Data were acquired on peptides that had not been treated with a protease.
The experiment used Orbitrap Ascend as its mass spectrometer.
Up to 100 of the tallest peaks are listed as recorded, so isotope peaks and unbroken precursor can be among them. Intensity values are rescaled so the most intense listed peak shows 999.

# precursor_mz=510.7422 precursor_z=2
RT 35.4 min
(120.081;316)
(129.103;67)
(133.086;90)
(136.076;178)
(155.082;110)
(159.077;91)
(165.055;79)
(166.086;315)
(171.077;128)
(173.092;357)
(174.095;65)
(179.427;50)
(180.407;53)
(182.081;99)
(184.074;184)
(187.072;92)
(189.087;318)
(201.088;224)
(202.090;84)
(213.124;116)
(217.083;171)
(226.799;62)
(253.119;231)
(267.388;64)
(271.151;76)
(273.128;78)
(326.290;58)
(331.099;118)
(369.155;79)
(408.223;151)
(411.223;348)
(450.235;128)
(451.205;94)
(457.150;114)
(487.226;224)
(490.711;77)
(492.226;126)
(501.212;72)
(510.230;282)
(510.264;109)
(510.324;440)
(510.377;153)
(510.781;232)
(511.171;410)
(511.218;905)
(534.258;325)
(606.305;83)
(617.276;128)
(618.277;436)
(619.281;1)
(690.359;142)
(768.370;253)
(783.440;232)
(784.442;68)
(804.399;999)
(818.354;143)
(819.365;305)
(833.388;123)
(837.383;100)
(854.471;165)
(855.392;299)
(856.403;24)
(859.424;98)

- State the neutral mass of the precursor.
  With 1.00728 as the proton mass, (m/z − 1.00728) × 2 = 1019.470 Da.

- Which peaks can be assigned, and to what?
  y1 +F = 166.086, y2 +S = 253.119, y5 +PPS = 534.258, y6 +R = 690.359, y7 +N = 804.399, b2 +SE = 217.083, b4 +NR = 487.226, b7 +PPS = 768.370, b8 +S = 855.392, b8-H2O = 837.383, a2 = 189.087, internal-NR = 271.151, immonium F = 120.081

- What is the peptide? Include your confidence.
  SENRPPSSF (confidence 99%)

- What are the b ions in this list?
  b2, b4, b7 and b8.